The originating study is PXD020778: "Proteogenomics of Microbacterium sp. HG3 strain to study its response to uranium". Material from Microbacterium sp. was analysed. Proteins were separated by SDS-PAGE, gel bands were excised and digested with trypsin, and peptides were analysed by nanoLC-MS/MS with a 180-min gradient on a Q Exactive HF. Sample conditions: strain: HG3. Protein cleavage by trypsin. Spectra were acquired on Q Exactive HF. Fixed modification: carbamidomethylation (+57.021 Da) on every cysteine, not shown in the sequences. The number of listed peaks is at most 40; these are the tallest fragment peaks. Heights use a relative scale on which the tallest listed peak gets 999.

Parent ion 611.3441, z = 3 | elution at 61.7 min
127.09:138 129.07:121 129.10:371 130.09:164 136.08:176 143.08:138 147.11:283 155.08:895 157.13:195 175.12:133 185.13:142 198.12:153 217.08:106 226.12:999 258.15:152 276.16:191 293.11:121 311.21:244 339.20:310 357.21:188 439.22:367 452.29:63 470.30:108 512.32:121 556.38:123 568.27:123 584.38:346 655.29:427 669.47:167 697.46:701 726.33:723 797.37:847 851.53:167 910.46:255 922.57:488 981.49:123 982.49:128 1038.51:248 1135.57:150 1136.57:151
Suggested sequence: KVSVIGLPGALAASEYEK, toss-up / KVSVIGIPGALAASEYEK, toss-up
Observed mass: 1831.010 Da
Fragment ions under the best match:
ion	m/z
int(PG-CO)	127.09
int(GA)	129.07
y1-H2O	129.10
y1-NH3	130.09
imm. Y	136.08
int(AA)	143.08
y1	147.11
int(PG)	155.08
int(AL-CO)	157.13
int(AL)	185.13
int(SE)	217.08
int(PGA)	226.12
y2-H2O	258.15
y2	276.16
int(EY)	293.11
int(LPGA)	339.20
int(SVIG)	357.21
y3	439.22
a6	556.38
y4	568.27
b6	584.38
y5	655.29
a7	669.47
b7	697.46
y6	726.33
y7	797.37
b9	851.53
y8	910.46
b10	922.57
y9	981.49
y9 isotope	982.49
y10	1038.51
y11	1135.57
y11 isotope	1136.57